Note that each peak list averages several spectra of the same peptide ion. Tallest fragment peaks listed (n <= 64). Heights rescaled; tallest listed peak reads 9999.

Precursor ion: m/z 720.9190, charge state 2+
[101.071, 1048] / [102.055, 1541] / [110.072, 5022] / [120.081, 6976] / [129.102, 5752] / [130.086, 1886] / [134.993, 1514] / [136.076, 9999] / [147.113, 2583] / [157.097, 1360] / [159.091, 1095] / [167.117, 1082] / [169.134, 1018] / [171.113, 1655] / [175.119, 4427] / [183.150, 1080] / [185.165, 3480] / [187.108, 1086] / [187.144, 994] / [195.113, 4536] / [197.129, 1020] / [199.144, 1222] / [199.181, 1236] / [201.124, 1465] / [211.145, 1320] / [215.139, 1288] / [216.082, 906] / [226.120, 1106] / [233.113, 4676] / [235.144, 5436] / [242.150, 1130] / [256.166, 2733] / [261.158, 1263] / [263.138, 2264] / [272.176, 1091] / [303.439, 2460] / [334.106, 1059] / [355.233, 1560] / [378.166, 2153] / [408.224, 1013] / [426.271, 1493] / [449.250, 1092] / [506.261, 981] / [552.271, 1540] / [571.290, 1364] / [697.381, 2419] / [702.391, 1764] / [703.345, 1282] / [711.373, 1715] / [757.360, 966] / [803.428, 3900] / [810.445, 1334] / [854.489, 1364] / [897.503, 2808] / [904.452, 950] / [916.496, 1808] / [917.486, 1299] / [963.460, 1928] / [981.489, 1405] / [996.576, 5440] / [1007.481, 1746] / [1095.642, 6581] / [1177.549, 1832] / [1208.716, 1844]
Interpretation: GVVVAIDKDVVLVD - almost certain, 99%
Modified residues: none | Formula: C65H113N15O21 | Calculated monoisotopic mass: 1439.8235 Da | Source protein: Small ribosomal subunit protein bS1 (rpsA, P0AG67) | Protein positions: 26-39 | Species: Escherichia coli | Residues the ladder does not order: G1-V2, I6-D9, V13-D14
Peaks accounted for:
129.102 a2
157.097 b2
233.113 y2
256.166 b3
355.233 b4
426.271 b5
449.250 b9^2+
897.503 b9
996.576 b10
1095.642 b11
1208.716 b12

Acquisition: organism=Escherichia coli. Acquired with HCD fragmentation.